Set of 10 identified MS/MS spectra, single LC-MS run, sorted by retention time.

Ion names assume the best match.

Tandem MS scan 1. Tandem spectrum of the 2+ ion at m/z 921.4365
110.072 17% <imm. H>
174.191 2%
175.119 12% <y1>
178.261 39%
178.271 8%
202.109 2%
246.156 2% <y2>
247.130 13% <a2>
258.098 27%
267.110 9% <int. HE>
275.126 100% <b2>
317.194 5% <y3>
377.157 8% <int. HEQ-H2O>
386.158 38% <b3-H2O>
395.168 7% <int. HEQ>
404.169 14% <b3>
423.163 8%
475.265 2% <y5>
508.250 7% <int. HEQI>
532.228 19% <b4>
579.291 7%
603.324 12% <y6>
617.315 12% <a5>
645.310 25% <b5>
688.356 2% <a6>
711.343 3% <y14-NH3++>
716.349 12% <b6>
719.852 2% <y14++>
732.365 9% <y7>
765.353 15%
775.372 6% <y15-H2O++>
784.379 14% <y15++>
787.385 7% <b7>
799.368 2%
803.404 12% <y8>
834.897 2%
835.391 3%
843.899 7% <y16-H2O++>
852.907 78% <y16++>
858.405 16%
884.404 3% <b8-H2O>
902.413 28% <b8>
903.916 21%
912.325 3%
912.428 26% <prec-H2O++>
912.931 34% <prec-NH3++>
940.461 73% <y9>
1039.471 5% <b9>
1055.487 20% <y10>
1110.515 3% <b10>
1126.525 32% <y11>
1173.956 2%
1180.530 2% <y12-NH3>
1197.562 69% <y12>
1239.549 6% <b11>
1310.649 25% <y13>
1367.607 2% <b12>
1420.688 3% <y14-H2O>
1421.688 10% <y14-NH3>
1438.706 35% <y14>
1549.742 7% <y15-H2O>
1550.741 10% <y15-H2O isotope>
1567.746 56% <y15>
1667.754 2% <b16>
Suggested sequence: HHEQIAADHAEQSAAAR
Match confidence: confident
PTMs: none
Source protein: chorismate mutase (tyrA, Q2K383)
Order taken from the database: S13-A14

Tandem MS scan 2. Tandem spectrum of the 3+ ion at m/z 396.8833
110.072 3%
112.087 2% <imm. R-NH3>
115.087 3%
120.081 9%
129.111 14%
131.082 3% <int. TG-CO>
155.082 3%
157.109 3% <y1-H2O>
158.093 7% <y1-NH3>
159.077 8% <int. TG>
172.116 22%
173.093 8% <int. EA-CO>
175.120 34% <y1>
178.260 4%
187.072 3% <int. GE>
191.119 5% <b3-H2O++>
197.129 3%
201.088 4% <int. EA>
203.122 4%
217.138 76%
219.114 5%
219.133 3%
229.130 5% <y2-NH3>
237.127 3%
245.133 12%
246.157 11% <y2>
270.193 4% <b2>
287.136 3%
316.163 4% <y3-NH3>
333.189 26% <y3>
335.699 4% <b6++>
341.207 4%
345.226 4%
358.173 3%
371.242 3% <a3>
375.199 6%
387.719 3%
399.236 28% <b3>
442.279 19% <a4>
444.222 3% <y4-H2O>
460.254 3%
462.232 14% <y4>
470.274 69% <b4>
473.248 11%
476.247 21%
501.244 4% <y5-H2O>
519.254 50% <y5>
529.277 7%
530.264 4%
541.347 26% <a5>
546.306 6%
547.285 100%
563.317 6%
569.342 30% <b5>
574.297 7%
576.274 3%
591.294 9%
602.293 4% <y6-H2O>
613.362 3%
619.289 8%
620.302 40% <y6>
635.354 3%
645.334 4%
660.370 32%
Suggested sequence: RLEAVTGESAR
Match confidence: confident
PTMs: none
Source protein: Alanine--tRNA ligase (alaS, Q2K7T4)
Order taken from the database: R1-L2
Likely also present: MLATAER (2+, m/z 396.21): b2 245.13, y3 375.20, y4 476.25, y5 547.29, y6 660.37

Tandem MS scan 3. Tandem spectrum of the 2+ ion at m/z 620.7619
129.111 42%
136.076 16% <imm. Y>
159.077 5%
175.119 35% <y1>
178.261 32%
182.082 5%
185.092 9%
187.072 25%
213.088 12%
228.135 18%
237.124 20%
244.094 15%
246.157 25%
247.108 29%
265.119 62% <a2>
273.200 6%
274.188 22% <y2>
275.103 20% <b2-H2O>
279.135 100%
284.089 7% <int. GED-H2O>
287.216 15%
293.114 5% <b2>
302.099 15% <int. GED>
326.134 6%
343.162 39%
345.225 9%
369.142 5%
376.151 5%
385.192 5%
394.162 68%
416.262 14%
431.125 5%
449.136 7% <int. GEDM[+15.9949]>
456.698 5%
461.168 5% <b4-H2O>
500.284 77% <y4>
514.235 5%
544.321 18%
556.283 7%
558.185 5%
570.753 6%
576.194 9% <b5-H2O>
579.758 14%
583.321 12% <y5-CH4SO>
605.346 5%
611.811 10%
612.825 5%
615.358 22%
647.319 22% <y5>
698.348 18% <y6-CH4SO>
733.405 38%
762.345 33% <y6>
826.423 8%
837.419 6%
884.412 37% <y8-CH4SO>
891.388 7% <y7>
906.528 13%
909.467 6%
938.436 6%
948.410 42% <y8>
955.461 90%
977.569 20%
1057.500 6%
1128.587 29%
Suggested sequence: EYGEDM[+15.9949]PEVR
Match confidence: confident
PTMs: oxidation on M6
Source protein: Probable phosphoketolase (RHE_CH03442, Q2K4N7)
Order taken from the database: E1-Y2, P7-E8

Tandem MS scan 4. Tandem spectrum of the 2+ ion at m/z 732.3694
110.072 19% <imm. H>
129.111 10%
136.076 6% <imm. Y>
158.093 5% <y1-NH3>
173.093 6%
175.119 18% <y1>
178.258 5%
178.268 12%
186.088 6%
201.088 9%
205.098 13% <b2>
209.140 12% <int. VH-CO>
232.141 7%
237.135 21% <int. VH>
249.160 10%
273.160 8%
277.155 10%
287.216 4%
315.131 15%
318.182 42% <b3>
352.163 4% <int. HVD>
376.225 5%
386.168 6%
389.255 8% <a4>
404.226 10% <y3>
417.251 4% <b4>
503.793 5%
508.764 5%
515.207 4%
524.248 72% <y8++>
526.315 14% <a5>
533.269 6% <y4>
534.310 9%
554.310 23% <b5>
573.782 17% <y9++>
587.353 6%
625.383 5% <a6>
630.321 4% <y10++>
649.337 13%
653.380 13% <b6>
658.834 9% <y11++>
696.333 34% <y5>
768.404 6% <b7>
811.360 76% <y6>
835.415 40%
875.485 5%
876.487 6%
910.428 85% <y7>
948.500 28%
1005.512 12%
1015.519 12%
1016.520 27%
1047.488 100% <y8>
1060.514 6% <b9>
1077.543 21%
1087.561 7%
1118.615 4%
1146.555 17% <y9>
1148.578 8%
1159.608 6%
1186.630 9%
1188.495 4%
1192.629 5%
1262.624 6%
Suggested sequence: FGLVHVDYETQR
Match confidence: confident
PTMs: none
Source protein: Beta-glucosidase (bglSch, Q2K441)
Order taken from the database: T10-Q11

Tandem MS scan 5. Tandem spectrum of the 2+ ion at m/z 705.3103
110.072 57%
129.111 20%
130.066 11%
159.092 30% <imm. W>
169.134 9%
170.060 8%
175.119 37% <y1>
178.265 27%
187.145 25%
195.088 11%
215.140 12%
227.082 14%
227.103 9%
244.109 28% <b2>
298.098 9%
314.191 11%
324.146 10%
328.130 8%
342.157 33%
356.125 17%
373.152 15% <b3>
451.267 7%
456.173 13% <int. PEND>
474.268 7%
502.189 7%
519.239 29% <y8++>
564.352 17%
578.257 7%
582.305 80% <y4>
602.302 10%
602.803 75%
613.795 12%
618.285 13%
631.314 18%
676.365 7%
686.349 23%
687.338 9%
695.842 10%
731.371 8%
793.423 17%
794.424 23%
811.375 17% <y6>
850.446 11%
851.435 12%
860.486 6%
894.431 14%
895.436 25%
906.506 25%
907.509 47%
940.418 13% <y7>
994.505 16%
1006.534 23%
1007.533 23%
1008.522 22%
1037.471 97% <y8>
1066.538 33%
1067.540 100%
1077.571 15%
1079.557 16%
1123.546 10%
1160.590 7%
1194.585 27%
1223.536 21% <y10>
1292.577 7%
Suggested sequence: WGEPENDPYFR
Match confidence: confident
PTMs: none
Source protein: Cobaltochelatase subunit CobN (cobN, Q2K7C0)
Order taken from the database: N6-D7, P8-F10

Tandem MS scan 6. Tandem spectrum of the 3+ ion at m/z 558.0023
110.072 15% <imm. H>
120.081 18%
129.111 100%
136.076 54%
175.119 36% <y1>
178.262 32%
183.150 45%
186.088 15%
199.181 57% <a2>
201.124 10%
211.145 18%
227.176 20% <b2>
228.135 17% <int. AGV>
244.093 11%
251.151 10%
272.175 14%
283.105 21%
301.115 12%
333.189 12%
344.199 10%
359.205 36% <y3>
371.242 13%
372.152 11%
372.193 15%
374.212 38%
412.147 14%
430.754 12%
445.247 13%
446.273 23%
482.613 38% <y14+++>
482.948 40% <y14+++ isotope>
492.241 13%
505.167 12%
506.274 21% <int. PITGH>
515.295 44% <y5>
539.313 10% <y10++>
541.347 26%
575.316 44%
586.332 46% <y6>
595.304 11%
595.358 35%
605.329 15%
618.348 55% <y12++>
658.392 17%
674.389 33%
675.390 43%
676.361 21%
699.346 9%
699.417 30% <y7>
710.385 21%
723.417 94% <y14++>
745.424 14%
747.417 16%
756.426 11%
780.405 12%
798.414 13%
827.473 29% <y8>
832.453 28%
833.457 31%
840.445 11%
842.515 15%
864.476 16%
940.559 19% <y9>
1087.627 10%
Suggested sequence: LLPITGHIQIAGVPSR
Match confidence: confident
PTMs: none
Source protein: Hydroxypyruvate isomerase protein (RHE_PF00346, Q2JYV0)
Order taken from the database: P3-I4, T5-G6, G12-V13, P14-S15

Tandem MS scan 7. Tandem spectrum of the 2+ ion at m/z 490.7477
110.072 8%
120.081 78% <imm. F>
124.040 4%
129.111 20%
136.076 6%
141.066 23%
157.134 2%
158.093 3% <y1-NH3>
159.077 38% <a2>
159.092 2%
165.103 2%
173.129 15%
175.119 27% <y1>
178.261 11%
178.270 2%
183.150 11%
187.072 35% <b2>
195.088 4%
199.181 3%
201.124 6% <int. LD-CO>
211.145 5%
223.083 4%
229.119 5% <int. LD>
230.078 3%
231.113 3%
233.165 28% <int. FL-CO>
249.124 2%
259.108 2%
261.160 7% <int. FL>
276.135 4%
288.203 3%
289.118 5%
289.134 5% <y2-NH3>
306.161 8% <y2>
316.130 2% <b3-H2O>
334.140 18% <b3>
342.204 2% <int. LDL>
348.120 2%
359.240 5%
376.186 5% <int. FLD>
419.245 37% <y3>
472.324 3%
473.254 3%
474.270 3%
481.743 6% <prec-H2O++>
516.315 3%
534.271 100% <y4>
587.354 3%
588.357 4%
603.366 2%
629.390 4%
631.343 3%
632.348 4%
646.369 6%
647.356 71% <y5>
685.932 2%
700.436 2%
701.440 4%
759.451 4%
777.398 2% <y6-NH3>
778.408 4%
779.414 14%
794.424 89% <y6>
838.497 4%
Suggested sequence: GEFLDLMR
Match confidence: confident
PTMs: none
Source protein: Probable sugar kinase protein (RHE_CH00135, Q2KDX6)
Order taken from the database: G1-E2

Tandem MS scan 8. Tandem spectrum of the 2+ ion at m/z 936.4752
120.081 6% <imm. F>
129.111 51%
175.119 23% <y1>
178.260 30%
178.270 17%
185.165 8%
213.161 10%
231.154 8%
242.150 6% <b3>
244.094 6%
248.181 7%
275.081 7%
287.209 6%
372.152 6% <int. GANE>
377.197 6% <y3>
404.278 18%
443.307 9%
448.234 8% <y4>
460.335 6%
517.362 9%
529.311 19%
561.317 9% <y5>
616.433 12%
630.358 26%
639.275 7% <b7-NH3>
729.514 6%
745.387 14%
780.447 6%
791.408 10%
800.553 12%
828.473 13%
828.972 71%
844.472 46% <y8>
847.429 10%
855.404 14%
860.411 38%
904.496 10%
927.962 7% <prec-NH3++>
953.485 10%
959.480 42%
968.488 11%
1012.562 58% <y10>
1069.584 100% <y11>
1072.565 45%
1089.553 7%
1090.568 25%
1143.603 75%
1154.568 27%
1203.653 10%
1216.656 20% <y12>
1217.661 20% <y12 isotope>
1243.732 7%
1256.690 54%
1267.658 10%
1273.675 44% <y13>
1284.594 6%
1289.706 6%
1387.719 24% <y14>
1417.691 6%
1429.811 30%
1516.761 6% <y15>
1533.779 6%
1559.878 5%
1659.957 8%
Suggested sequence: IGANENGFGPAPSVLAAMR
Match confidence: confident
PTMs: none
Source protein: Histidinol-phosphate aminotransferase protein (hisCch1, Q2KAK0)
Order taken from the database: I1-A3, P10-A11, P12-V14, A17-M18

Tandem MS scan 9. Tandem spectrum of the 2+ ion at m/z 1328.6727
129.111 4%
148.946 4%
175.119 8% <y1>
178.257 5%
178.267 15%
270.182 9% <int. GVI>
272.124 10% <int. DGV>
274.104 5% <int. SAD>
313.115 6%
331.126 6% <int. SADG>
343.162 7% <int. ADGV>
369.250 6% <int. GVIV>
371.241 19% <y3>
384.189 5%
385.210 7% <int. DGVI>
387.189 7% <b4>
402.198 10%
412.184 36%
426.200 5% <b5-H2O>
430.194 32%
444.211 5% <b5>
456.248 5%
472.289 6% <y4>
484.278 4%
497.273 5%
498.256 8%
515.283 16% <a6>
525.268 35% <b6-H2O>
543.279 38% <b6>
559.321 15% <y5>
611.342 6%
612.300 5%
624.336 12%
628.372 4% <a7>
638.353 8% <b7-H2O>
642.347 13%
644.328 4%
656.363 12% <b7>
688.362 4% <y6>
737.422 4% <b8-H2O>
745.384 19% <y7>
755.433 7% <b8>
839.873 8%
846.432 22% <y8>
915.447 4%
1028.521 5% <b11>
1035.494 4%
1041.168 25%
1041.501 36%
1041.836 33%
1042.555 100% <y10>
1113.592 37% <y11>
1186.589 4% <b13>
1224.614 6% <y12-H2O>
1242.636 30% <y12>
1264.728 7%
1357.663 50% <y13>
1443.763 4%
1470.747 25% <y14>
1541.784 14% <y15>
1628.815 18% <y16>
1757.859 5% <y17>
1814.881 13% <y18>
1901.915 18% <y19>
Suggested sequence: ISADGVIVSGESAIDEAPVTGESTPVR
Match confidence: confident
PTMs: none
Source protein: P-type Zn(2+) transporter (RHE_CH03719, Q2K3W2)
Order taken from the database: I1-D4, P18-V19, P25-V26

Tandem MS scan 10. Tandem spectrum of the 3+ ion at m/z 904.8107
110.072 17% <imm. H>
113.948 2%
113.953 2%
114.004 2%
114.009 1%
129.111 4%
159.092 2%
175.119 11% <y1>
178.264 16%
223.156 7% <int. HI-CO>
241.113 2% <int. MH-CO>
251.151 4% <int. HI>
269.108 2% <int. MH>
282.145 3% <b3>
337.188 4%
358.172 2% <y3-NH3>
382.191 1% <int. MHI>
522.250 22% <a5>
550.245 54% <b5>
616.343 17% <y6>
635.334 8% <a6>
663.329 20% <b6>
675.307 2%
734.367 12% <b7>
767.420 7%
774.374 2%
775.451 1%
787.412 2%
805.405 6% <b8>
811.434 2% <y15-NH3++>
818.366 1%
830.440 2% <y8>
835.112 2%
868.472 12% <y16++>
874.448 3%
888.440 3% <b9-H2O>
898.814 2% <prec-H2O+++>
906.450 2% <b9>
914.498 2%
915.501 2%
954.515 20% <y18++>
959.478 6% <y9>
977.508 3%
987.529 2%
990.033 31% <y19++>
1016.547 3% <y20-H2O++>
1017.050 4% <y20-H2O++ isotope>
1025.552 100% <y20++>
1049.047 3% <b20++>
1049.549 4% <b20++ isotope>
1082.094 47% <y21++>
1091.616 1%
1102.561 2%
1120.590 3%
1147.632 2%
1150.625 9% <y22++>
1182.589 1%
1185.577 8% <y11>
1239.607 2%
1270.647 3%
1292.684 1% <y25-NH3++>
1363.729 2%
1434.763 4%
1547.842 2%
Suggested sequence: [-17.0265]-QVAMHIAATAPLAIRPEEVDAAVAER
Match confidence: confident
PTMs: cyclisation to pyroglutamate on the N-terminus
Source protein: Elongation factor Ts (tsf, Q2K8Y6)
Order taken from the database: Q1-A3, P11-R15, P16-E17, V19-D20, A21-E25

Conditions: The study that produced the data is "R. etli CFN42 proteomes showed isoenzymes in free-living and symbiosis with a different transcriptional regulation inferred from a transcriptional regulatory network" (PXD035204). The sample analysed here came from Rhizobium etli CFN 42. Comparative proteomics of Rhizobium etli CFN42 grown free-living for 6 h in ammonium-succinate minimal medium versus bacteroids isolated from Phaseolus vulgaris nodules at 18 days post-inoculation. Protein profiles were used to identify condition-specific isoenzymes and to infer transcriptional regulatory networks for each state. The proteins had been digested by trypsin. Peptides were fragmented with HCD and the spectra were recorded on LTQ.